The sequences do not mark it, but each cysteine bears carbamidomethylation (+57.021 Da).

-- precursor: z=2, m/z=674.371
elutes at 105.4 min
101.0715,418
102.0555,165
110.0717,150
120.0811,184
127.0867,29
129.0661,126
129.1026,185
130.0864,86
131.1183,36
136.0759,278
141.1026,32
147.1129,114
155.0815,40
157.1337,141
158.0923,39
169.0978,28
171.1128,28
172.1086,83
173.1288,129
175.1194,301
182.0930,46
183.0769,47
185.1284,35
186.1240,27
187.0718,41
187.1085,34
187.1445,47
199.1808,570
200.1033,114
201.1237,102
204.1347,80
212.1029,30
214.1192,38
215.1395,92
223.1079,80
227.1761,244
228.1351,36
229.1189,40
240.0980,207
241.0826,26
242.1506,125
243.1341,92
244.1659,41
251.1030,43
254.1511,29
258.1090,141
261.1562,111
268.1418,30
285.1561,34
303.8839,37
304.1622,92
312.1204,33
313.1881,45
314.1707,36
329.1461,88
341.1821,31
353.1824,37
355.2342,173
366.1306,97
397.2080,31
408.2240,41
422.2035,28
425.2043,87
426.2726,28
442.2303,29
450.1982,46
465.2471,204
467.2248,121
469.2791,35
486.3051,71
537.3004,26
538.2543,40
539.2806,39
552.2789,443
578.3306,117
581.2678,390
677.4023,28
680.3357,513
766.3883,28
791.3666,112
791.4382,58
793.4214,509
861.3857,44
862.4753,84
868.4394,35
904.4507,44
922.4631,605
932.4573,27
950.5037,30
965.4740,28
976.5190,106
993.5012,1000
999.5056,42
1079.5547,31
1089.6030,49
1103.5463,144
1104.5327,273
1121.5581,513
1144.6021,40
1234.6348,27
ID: LLQAELVNYER
Assignment confidence: firm
PTMs: none
Chemical formula: C60H98N16O19
Share of listed intensity explained: 64%
Bonds covered: 10 of 10
Protein match: Tetratricopeptide repeat protein 9A (TTC9, Q92623)
Taxon: Homo sapiens
Stretches of unproven order: none
Peak identities:
101.0715,imm(Q)
102.0555,imm(E)
136.0759,imm(Y)
158.0923,y1-NH3+
172.1086,int QA-CO
175.1194,y1+
186.1240,int VN-CO
199.1808,a2+
200.1033,int QA
214.1192,int VN
215.1395,int EL-CO
227.1761,b2+
242.1506,int LQ
243.1341,int EL
304.1622,y2+
313.1881,int LQA
314.1707,int AEL
329.1461,int QAE
355.2342,b3+
426.2726,b4+
442.2303,int LQAE
450.1982,y3-NH3+
467.2248,y3+
537.3004,b5-H2O+
552.2789,y9-H2O++
581.2678,y4+
680.3357,y5+
793.4214,y6+
904.4507,y7-H2O+
922.4631,y7+
993.5012,y8+
1103.5463,y9-H2O+
1104.5327,y9-NH3+
1121.5581,y9+
1234.6348,y10+

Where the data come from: Sample from Homo sapiens. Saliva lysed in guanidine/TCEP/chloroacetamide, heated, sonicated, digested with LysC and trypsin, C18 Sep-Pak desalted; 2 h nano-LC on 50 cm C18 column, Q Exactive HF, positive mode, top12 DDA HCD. The sample: material: stimulated saliva; extract: LysC and trypsin digest; method: nano-LC C18 reversed phase, Q Exactive HF, top12 DDA HCD. Fragmentation technique: HCD.